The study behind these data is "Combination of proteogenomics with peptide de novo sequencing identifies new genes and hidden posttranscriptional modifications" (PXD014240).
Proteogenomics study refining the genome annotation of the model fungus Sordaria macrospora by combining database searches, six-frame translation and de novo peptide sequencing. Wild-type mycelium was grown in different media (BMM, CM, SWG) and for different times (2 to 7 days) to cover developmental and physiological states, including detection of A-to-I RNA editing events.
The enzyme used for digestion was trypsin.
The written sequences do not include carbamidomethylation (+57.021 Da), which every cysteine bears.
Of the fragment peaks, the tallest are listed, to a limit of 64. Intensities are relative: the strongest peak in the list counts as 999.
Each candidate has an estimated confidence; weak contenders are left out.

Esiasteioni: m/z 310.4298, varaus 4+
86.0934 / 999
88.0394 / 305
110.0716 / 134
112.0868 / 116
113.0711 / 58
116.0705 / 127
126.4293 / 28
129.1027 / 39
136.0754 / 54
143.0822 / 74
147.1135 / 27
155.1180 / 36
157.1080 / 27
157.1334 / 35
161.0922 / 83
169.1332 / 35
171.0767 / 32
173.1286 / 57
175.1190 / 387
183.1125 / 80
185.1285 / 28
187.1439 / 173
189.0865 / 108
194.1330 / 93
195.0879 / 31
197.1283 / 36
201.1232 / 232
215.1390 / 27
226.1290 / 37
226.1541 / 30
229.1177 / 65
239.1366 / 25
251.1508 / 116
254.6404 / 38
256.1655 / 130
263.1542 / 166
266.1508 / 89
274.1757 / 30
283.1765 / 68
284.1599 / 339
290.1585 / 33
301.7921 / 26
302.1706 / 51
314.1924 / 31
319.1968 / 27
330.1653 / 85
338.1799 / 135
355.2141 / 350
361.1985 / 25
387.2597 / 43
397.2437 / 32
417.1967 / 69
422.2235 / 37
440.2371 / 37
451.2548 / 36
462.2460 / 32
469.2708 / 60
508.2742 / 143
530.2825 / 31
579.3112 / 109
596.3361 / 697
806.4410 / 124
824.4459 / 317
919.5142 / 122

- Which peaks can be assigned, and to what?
  175.1190  y1+
263.1542  y4++
596.3361  y5+
355.2141  y6++
824.4459  y7+
469.2708  y8++
201.1232  b2+
302.1706  b3+
530.2825  b5+
157.1080  y1-H2O+
314.1924  y2-NH3+
451.2548  y3-NH3+
226.1290  y3-NH3++
508.2742  y4-NH3+
254.6404  y4-NH3++
579.3112  y5-NH3+
290.1585  y5-NH3++
806.4410  y7-H2O+
919.5142  y8-H2O+
183.1125  b2-H2O+
284.1599  b3-H2O+
397.2437  b4-H2O+
173.1286  a2+
274.1757  a3+
157.1334  internal-LA-CO
161.0922  internal-ST-CO
171.0767  internal-ST-H2O
185.1285  internal-LA
187.1439  internal-TI-CO
189.0865  internal-ST
195.0879  internal-GH
197.1283  internal-TI-H2O
215.1390  internal-TI
229.1177  internal-ID
330.1653  internal-TID
417.1967  internal-STID
422.2235  internal-AGHR
88.0394  imm. D
110.0716  imm. H
112.0868  imm. R-NH3

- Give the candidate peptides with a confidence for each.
  ISTIDLAGHRR - near certain

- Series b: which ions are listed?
  b2, b3 and b5.

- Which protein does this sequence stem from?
  FAD-binding domain-containing protein (SMACR_05863, A0A8S8ZKA6), residues 498 to 508.